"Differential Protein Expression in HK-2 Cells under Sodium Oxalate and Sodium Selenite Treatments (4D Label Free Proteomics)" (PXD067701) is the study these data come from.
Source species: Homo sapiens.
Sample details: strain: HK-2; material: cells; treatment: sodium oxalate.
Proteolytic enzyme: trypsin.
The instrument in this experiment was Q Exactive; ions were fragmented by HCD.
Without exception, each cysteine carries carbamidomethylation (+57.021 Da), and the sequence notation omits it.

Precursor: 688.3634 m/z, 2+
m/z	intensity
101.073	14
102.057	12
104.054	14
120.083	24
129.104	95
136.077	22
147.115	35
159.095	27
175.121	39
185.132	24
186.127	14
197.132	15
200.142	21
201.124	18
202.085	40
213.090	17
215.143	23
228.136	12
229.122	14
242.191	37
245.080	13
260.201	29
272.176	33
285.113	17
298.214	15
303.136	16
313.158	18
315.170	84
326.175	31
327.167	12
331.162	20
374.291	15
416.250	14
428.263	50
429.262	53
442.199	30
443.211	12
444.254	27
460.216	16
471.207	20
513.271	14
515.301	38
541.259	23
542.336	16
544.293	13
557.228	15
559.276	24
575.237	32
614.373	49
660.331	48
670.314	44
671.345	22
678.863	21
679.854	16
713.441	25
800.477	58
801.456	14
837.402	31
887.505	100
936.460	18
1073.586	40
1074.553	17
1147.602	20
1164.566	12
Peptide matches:
  SGGTWSSVVSGVPR, probability 99%
Share of listed intensity explained: 33%
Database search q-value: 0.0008
From protein: Ataxin-2 (ATXN2, Q99700)
Location: 669-682
Protein's organism: Homo sapiens
Specificity: one end was not made by the enzyme
Peaks accounted for: 175.12: y1, 272.18: y2, 428.26: y4, 515.30: y5, 614.37: y6, 713.44: y7, 800.48: y8, 887.51: y9, 444.25: y9^2, 1073.59: y10, 202.09: b3, 303.14: b4, 471.21: b5-H2O, 679.85: prec-NH3^2, 159.10: immonium W